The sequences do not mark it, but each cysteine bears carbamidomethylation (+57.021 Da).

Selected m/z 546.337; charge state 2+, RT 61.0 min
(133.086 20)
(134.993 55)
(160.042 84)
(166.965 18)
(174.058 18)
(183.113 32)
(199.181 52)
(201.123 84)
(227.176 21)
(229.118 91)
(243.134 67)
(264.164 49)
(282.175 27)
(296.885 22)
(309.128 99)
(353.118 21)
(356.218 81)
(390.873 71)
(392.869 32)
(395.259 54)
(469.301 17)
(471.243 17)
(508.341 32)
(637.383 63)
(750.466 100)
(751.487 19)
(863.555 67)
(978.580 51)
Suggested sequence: LDILELLEK(+6) [firm]
Elemental formula: C44[13C]6H88N10O16
Calculated monoisotopic mass: 1090.6581 Da
Measured neutral mass: 1090.659 Da
Peak annotations:
(133.086 20) <unassigned>
(134.993 55) <unassigned>
(160.042 84) <unassigned>
(166.965 18) <unassigned>
(174.058 18) <unassigned>
(183.113 32) <unassigned>
(199.181 52) <internal-IL-CO>
(201.123 84) <a2>
(227.176 21) <internal-IL>
(229.118 91) <b2>
(243.134 67) <internal-LE>
(264.164 49) <y2-H2O>
(282.175 27) <y2>
(296.885 22) <unassigned>
(309.128 99) <unassigned>
(353.118 21) <unassigned>
(356.218 81) <internal-ILE>
(390.873 71) <unassigned>
(392.869 32) <unassigned>
(395.259 54) <y3>
(469.301 17) <internal-ILEL>
(471.243 17) <internal-DILE>
(508.341 32) <y4>
(637.383 63) <y5>
(750.466 100) <y6>
(751.487 19) <unassigned>
(863.555 67) <y7>
(978.580 51) <y8>

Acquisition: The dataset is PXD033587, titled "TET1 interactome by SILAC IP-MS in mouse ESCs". Organism(s): Mus musculus. Digestion of the proteins employed trypsin. Instrument used: LTQ Orbitrap Velos. Fragmentation used: HCD.